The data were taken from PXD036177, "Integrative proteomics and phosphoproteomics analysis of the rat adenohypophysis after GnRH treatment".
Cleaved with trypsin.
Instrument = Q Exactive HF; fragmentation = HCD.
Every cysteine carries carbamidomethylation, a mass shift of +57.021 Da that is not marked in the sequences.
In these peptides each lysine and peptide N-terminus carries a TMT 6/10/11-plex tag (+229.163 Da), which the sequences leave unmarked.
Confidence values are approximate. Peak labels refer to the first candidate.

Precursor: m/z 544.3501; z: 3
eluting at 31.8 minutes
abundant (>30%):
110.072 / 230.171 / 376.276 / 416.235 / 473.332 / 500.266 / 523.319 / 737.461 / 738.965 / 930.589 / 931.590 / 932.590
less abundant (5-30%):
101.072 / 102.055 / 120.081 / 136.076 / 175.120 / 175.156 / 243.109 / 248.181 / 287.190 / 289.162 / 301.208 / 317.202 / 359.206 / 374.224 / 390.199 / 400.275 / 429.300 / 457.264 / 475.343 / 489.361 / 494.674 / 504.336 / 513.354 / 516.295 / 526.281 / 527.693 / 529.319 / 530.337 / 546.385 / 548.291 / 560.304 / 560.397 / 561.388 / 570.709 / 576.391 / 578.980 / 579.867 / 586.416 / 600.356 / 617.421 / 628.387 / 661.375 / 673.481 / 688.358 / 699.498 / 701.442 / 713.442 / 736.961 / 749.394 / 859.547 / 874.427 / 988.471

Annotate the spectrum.
376.276: y1 +K, 473.332: y2 +P, 586.416: y3 +L, 701.442: y4 +D, 359.206: b1 +E, 930.589: b4 +TIK, 523.319: b5^2 +D, 579.867: b6^2 +L, 628.387: b7^2 +P, 102.055: imm. E, 230.171: tag ion

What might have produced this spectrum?
ETIKDLPK, probability 0.95

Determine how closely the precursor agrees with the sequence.
Since the calculated m/z is 544.3497, the error works out to +0.7 ppm.

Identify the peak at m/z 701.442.
m/z 701.442, ion y4, the last 4 residues (DLPK), charge 1+.

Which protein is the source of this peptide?
TBC1 domain family member 9B (Tbc1d9b, F1LRL4), residues 1017 to 1024 (other genes whose proteins hold it: 1).

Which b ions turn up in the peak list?
b1, b4, b5, b6 and b7.